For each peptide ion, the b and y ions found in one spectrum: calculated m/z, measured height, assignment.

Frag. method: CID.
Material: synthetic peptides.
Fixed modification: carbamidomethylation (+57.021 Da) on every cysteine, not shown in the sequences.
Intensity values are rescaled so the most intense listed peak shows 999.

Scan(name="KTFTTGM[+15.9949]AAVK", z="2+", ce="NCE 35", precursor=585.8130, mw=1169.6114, Mz=[230.150, 246.181, 268.149, 290.160, 317.218, 347.184, 377.218, 388.255, 392.189, 397.707, 427.707, 463.226, 471.242, 478.266, 512.760, 521.766, 535.291, 579.314, 592.312, 636.335, 693.360, 783.371, 794.408, 854.408, 925.445, 941.476, 1024.513, 1042.524], RelativeIntensity=[102, 80, 3, 1, 43, 13, 48, 56, 8, 13, 31, 38, 34, 54, 114, 35, 84, 24, 120, 12, 301, 25, 417, 56, 175, 730, 427, 999], ann=["b2", "y2", "y5++", "b5++", "y3", "y7++", "b3", "y4", "b7++", "y8++", "b8++", "b9++", "y9++", "b4", "b10++", "y10++", "y5", "b5", "y6", "b6", "y7", "b7", "y8", "b8", "b9", "y9", "b10", "y10"])

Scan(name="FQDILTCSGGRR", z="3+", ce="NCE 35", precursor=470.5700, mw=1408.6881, Mz=[166.114, 175.119, 194.624, 223.135, 266.651, 276.134, 331.220, 346.666, 388.242, 391.161, 397.190, 445.263, 453.732, 504.245, 510.274, 532.295, 567.788, 617.329, 618.296, 631.817, 692.326, 718.377, 793.373, 878.408, 906.457, 1019.542], RelativeIntensity=[4, 3, 1, 2, 2, 159, 1, 8, 2, 48, 58, 5, 123, 15, 119, 3, 999, 5, 4, 162, 1, 1, 1, 1, 1, 1], ann=["y2++", "y1", "y3++", "y4++", "y5++", "b2", "y2", "y6++", "y3", "b3", "y7++", "y4", "y8++", "b4", "y9++", "y5", "y10++", "b5", "b11++", "y11++", "y6", "b6", "y7", "b7", "y8", "y9"])

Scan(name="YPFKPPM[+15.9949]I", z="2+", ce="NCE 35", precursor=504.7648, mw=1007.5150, Mz=[261.123, 279.137, 301.173, 317.173, 365.700, 374.707, 376.190, 408.192, 423.233, 439.217, 473.243, 536.287, 601.338, 633.340, 730.392, 748.406, 845.459, 877.428], RelativeIntensity=[118, 5, 1, 1, 6, 55, 5, 40, 999, 254, 410, 47, 98, 3, 15, 371, 50, 14], ann=["b2", "y2", "y5++", "b5++", "b6++", "y6++", "y3", "b3", "y7++", "b7++", "y4", "b4", "y5", "b5", "b6", "y6", "y7", "b7"])

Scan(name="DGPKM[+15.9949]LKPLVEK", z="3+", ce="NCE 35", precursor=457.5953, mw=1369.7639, Mz=[138.581, 147.113, 173.056, 188.116, 199.605, 244.658, 273.123, 276.155, 357.231, 375.224, 393.713, 398.203, 413.773, 442.239, 487.291, 488.308, 498.781, 545.239, 548.315, 551.339, 585.361, 599.865, 612.836, 628.376, 658.323, 713.456, 786.418, 826.540, 883.471, 973.575, 996.555, 1095.623], RelativeIntensity=[1, 84, 14, 1, 6, 3, 1, 58, 20, 73, 103, 348, 79, 28, 24, 72, 41, 46, 100, 40, 999, 74, 189, 34, 344, 9, 68, 4, 1, 2, 5, 1], ann=["y2++", "y1", "b2", "y3++", "b4++", "y4++", "b5++", "y2", "y6++", "y3", "b7++", "b4", "y7++", "b8++", "y8++", "y4", "b9++", "b5", "b10++", "y9++", "y5", "y10++", "b11++", "y11++", "b6", "y6", "b7", "y7", "b8", "y8", "b9", "b10"])

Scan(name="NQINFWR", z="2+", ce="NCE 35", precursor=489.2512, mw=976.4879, Mz=[175.119, 243.109, 356.193, 361.198, 368.200, 432.230, 470.236, 508.267, 617.304, 622.310, 735.394, 803.383, 863.452], RelativeIntensity=[35, 397, 253, 119, 2, 60, 56, 108, 62, 557, 999, 26, 2], ann=["y1", "b2", "b3", "y2", "y5++", "y6++", "b4", "y3", "b5", "y4", "y5", "b6", "y6"])

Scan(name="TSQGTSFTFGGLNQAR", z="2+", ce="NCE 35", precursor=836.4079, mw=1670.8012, Mz=[246.156, 317.146, 374.167, 374.215, 475.215, 482.254, 488.258, 562.247, 599.304, 601.342, 649.828, 658.363, 678.339, 709.315, 715.385, 742.368, 785.884, 810.363, 862.453, 957.431, 963.501, 1014.453, 1071.474, 1110.569, 1184.558, 1197.601, 1298.601, 1298.649, 1355.670, 1426.660, 1483.729, 1497.697, 1570.761], RelativeIntensity=[27, 9, 86, 86, 29, 8, 324, 23, 7, 92, 4, 305, 18, 60, 999, 455, 56, 112, 620, 98, 783, 53, 20, 378, 87, 375, 122, 122, 232, 46, 7, 44, 1], ann=["y2", "b3", "b4", "y3", "b5", "y9++", "y4", "b6", "y11++", "y5", "y12++", "y6", "y13++", "b7", "y7", "y14++", "y15++", "b8", "y8", "b9", "y9", "b10", "b11", "y10", "b12", "y11", "b13", "y12", "y13", "b14", "y14", "b15", "y15"])

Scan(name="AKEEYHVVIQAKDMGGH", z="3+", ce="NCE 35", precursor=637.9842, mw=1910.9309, Mz=[200.139, 201.084, 213.098, 229.616, 270.120, 311.148, 322.645, 329.182, 358.163, 379.677, 401.160, 422.193, 429.211, 458.225, 478.735, 478.745, 516.187, 528.269, 535.287, 577.803, 599.317, 621.288, 644.282, 646.332, 698.883, 715.319, 727.864, 756.396, 758.347, 792.385, 821.917, 843.378, 850.427, 856.907, 857.415, 878.938, 920.954, 956.462, 956.484, 1055.530, 1069.568, 1154.599, 1197.626, 1268.663, 1291.658, 1454.721], RelativeIntensity=[34, 6, 22, 2, 23, 30, 9, 37, 19, 42, 124, 38, 97, 48, 181, 181, 110, 80, 109, 65, 78, 178, 33, 54, 42, 169, 139, 195, 88, 219, 40, 104, 31, 999, 999, 207, 8, 219, 219, 86, 48, 26, 23, 16, 1, 1], ann=["b2", "y4++", "y2", "b4++", "y3", "b5++", "y6++", "b3", "y7++", "b6++", "y4", "y8++", "b7++", "b4", "y9++", "b8++", "y5", "y10++", "b9++", "y11++", "b10++", "b5", "y6", "y12++", "b12++", "y7", "y13++", "b13++", "b6", "y14++", "b14++", "y8", "b15++", "y15++", "b7", "b16++", "y16++", "y9", "b8", "y10", "b9", "y11", "b10", "b11", "y12", "y13"])

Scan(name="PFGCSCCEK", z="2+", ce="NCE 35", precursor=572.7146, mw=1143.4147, Mz=[245.128, 276.155, 302.150, 342.128, 422.143, 436.186, 450.654, 462.181, 524.188, 549.213, 596.217, 683.249, 709.243, 843.279, 869.274, 900.301, 998.316, 1047.369], RelativeIntensity=[143, 12, 65, 9, 39, 81, 38, 112, 211, 87, 84, 163, 20, 126, 69, 999, 135, 267], ann=["b2", "y2", "b3", "y5++", "y6++", "y3", "y7++", "b4", "y8++", "b5", "y4", "y5", "b6", "y6", "b7", "y7", "b8", "y8"])

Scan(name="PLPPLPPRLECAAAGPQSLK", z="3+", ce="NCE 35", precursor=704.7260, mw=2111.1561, Mz=[211.144, 238.147, 260.197, 308.197, 315.184, 347.229, 386.222, 405.250, 421.740, 475.287, 491.316, 518.334, 555.837, 566.277, 572.340, 615.386, 622.819, 629.362, 671.371, 712.439, 742.408, 770.919, 797.922, 819.445, 842.473, 868.540, 883.475, 926.991, 951.517, 981.624, 1002.504, 1008.059, 1110.667, 1131.546, 1244.630, 1270.698, 1412.772, 1594.837], RelativeIntensity=[32, 2, 1, 28, 6, 3, 5, 9, 3, 6, 8, 32, 12, 8, 9, 12, 11, 47, 31, 1, 29, 16, 134, 14, 7, 7, 15, 36, 999, 2, 13, 24, 6, 9, 1, 1, 1, 1], ann=["b2", "y4++", "y2", "b3", "y6++", "y3", "y8++", "b4", "y9++", "y4", "b9++", "b5", "b10++", "y11++", "y5", "b6", "y12++", "y6", "b12++", "b7", "b14++", "b15++", "y15++", "b16++", "y9", "b8", "b17++", "b18++", "y18++", "b9", "y10", "y19++", "b10", "y11", "y12", "b11", "b13", "y15"])

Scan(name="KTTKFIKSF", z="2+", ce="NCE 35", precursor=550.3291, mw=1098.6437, Mz=[166.086, 230.150, 253.118, 321.186, 331.198, 381.213, 385.234, 424.274, 435.758, 459.293, 467.790, 486.282, 494.297, 606.361, 641.366, 719.445, 769.461, 847.540, 870.508, 934.572, 971.556], RelativeIntensity=[96, 42, 118, 6, 6, 127, 50, 225, 80, 537, 999, 157, 94, 37, 48, 136, 25, 165, 121, 24, 124], ann=["y1", "b2", "y2", "y5++", "b3", "y3", "y6++", "b7++", "y7++", "b4", "b8++", "y8++", "y4", "b5", "y5", "b6", "y6", "b7", "y7", "b8", "y8"])

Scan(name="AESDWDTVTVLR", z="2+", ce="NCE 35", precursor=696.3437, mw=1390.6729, Mz=[201.087, 288.119, 288.203, 387.271, 402.235, 403.146, 488.319, 495.274, 587.388, 589.225, 596.304, 660.825, 688.435, 704.252, 803.462, 805.300, 904.368, 989.541, 1005.416, 1104.484, 1104.568, 1191.600, 1217.568, 1320.643], RelativeIntensity=[46, 300, 300, 256, 4, 120, 999, 68, 473, 332, 257, 43, 425, 101, 760, 152, 403, 386, 86, 243, 243, 550, 64, 1], ann=["b2", "b3", "y2", "y3", "y7++", "b4", "y4", "y8++", "y5", "b5", "y10++", "y11++", "y6", "b6", "y7", "b7", "b8", "y8", "b9", "b10", "y9", "y10", "b11", "y11"])

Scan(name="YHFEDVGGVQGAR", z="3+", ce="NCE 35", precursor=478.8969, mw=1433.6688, Mz=[152.092, 175.119, 216.122, 246.156, 265.656, 289.124, 294.167, 301.130, 303.178, 322.677, 346.637, 372.212, 396.172, 424.682, 429.725, 431.236, 448.198, 453.193, 494.246, 530.305, 566.757, 567.781, 577.241, 587.326, 595.267, 630.786, 644.347, 692.267, 743.416, 791.336, 848.357, 858.443, 905.379, 987.485, 1004.447, 1132.506], RelativeIntensity=[1, 28, 96, 34, 83, 1, 99, 11, 543, 260, 7, 31, 122, 100, 7, 999, 3, 139, 40, 72, 387, 341, 18, 114, 69, 29, 193, 64, 1, 223, 100, 1, 237, 1, 56, 1], ann=["y3++", "y1", "y4++", "y2", "y5++", "b4++", "y6++", "b2", "y3", "y7++", "b5++", "y8++", "b6++", "b7++", "y9++", "y4", "b3", "b8++", "y10++", "y5", "b10++", "y11++", "b4", "y6", "b11++", "b12++", "y7", "b5", "y8", "b6", "b7", "y9", "b8", "y10", "b9", "b10"])